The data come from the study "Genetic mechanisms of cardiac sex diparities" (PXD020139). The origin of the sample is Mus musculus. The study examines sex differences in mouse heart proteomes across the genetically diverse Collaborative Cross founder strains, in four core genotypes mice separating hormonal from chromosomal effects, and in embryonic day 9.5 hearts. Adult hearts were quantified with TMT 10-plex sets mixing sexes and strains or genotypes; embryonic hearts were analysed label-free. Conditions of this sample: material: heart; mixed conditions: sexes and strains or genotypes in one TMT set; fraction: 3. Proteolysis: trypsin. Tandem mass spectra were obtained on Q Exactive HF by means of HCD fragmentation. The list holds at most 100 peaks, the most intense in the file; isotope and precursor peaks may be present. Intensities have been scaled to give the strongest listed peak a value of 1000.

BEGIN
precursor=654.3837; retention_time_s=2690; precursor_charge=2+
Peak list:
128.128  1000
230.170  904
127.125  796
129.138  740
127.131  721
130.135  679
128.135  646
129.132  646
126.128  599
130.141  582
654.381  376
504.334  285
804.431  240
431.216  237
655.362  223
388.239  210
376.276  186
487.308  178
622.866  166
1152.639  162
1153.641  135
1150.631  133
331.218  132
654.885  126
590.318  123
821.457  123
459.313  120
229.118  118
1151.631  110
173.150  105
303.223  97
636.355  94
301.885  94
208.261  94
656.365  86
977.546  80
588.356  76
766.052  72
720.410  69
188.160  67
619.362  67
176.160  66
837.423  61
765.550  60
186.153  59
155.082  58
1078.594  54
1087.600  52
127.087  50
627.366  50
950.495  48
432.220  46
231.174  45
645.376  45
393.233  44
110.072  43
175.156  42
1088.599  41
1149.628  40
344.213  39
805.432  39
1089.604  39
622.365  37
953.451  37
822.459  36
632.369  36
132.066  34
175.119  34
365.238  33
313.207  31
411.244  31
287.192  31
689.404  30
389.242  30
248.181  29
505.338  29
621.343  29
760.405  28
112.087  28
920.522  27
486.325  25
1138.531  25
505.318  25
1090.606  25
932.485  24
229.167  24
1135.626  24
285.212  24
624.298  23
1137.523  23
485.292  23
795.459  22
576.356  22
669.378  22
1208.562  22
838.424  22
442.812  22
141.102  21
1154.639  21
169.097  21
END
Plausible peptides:
- (tmt)-TGVTTDQK(tmt) [almost certain, 99%]
Mods: a TMT 6/10/11-plex tag on the N-terminus and a TMT 6/10/11-plex tag on K8
Mass error: +2.3 ppm
Bond coverage: 7 of 7
Source protein: Titin (Ttn, A2ASS6)
Location: 1835-1842
Specificity: one end was not made by the enzyme
Identified fragments: 126.128 (reporter); 127.125 (reporter); 127.131 (reporter); 128.128 (reporter); 128.135 (reporter); 129.132 (reporter); 129.138 (reporter); 130.135 (reporter); 130.141 (reporter); 230.170 (cleaved tag); 231.174 (cleaved tag isotope); 303.223 (a1); 331.218 (b1); 376.276 (y1); 388.239 (b2); 389.242 (b2 isotope); 459.313 (a3); 486.325 (y2-H2O); 487.308 (b3); 504.334 (y2); 505.338 (y2 isotope); 588.356 (b4); 619.362 (y3); 645.376 (prec-H2O++); 654.381 (prec++); 654.885 (prec++ isotope); 689.404 (b5); 720.410 (y4); 804.431 (b6); 805.432 (b6 isotope); 821.457 (y5); 822.459 (y5 isotope); 920.522 (y6); 932.485 (b7); 977.546 (y7)